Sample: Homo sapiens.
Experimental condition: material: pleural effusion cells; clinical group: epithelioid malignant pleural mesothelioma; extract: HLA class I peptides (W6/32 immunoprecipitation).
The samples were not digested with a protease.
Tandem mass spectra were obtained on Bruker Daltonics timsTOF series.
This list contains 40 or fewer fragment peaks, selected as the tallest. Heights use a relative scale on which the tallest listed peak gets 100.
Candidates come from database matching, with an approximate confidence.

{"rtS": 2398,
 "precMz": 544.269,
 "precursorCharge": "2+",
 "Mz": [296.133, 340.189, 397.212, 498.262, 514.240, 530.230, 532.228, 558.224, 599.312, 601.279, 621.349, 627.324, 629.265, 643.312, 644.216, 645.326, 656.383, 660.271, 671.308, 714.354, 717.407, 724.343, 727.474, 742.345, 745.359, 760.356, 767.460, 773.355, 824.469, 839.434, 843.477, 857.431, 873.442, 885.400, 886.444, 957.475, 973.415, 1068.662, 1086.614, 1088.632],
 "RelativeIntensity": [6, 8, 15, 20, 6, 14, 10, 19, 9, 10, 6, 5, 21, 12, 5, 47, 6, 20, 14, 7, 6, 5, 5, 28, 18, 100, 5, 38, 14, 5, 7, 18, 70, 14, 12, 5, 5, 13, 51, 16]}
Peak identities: 340.189 [y3]; 397.212 [y4]; 498.262 [y5]; 645.326 [y6]; 760.356 [y7]; 873.442 [y8]; 885.400 [b8]; 627.324 [y6-H2O]; 742.345 [y7-H2O]; 296.133 [TGH internal]
Assignment: DVIDFTGHAL (confidence 0.99)
Modified residues: none | Theoretical neutral mass: 1086.5346 Da | Bonds covered: 7 of 9 | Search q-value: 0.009 | Neutral mass: 1086.523 Da | Stretches of unproven order: D1-V2, A9-L10